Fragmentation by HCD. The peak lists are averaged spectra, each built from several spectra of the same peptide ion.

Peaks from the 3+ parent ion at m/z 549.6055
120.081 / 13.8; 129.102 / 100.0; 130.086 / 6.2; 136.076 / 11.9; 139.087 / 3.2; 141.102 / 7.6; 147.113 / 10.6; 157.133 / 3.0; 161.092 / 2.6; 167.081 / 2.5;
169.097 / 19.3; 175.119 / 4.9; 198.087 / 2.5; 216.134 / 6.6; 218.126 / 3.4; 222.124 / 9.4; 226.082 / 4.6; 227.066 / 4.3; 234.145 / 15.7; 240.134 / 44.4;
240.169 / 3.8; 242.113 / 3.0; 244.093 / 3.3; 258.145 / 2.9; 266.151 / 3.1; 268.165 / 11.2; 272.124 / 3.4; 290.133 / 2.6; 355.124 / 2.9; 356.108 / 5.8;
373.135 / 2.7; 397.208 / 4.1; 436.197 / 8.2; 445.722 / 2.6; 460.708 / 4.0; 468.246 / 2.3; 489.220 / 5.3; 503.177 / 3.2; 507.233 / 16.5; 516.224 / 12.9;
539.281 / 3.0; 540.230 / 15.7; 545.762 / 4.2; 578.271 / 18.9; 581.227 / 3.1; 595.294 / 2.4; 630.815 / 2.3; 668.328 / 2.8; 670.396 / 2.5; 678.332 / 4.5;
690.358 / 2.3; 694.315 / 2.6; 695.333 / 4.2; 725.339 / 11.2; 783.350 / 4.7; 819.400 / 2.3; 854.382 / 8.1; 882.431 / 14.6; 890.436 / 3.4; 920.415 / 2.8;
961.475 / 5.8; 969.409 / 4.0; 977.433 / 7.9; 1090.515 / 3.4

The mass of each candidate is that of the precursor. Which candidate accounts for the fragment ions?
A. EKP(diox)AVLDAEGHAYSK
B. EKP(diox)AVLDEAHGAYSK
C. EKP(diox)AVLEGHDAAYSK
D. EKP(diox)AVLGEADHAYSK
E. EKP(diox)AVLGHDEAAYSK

E. Number of matched b and y ions: 13 for A, 13 for B, 14 for C, 15 for D and 17 for E.

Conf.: 0.99
Interpreted peaks:
- y_1-H2O, 129.102
- b_2-H2O, 240.134
- y_2, 234.145
- Imm-Y, 136.076
- y_1, 147.113
- y_9, 977.433
- y_2-H2O, 216.134
- y_1-NH3, 130.086
- b_9-H2O, 961.475
- y_9++, 489.220
- y_7, 783.350
- y_13++, 695.333
- y_10++, 545.762
- y_3, 397.208
- y_8++, 460.708
- y_10, 1090.515
- int EAA, 272.124
- y_5, 539.281
- b_2, 258.145
- y_6, 668.328
- y_8, 920.415
- y_11++, 595.294
- y_4, 468.246
- y_12++, 630.815